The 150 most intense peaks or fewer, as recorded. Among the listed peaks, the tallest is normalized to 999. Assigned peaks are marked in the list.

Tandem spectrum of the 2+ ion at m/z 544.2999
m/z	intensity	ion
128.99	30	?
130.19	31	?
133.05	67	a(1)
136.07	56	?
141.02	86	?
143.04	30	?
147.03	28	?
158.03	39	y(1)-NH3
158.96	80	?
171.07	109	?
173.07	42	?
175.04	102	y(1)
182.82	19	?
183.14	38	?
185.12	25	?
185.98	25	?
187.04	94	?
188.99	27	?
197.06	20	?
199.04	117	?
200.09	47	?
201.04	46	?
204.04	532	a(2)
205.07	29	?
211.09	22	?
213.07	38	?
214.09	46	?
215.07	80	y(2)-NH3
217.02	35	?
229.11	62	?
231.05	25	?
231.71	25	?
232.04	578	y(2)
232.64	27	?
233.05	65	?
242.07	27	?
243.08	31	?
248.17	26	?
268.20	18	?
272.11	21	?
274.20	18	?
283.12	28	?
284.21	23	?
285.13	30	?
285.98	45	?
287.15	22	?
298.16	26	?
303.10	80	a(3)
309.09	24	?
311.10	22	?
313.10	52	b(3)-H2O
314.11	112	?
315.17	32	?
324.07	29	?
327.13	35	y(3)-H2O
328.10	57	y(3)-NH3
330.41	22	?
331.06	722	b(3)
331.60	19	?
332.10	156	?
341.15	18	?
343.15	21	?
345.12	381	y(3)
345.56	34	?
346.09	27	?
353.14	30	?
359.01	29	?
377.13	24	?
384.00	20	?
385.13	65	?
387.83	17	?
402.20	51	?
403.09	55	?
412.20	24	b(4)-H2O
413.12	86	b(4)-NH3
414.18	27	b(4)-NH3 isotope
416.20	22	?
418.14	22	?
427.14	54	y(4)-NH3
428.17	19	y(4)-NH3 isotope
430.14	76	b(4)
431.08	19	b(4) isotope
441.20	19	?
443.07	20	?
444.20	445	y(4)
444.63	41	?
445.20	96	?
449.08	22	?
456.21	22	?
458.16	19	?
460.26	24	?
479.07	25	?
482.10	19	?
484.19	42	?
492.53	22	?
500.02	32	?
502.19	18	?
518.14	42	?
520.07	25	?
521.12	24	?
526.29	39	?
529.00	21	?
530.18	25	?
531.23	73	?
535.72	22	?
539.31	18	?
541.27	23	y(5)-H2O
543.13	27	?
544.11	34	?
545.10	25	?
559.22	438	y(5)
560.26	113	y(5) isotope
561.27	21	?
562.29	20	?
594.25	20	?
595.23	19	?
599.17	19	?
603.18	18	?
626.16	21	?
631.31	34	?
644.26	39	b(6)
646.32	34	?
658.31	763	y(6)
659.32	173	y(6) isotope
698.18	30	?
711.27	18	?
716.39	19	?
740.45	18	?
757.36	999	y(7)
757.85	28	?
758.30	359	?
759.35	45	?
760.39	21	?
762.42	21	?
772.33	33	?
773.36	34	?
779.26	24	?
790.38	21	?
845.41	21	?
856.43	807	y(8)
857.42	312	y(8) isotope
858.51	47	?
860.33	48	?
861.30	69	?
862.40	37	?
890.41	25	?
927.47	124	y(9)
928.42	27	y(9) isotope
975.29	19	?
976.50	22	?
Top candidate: C[Carbamidomethyl]AVVVDVLGR [confident, 99%]
PTMs: carbamidomethylation on C1 | Explained intensity: 62% | Bond coverage: 9 of 9 | Precursor neutral mass: 1086.585 Da

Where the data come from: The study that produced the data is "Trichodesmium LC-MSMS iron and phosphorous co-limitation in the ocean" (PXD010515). Derived from Trichodesmium erythraeum IMS101. Sample details: strain: IMS101. The digestion used trypsin. Instrument = Orbitrap Fusion. Fragment tolerance: 0.5 m/z.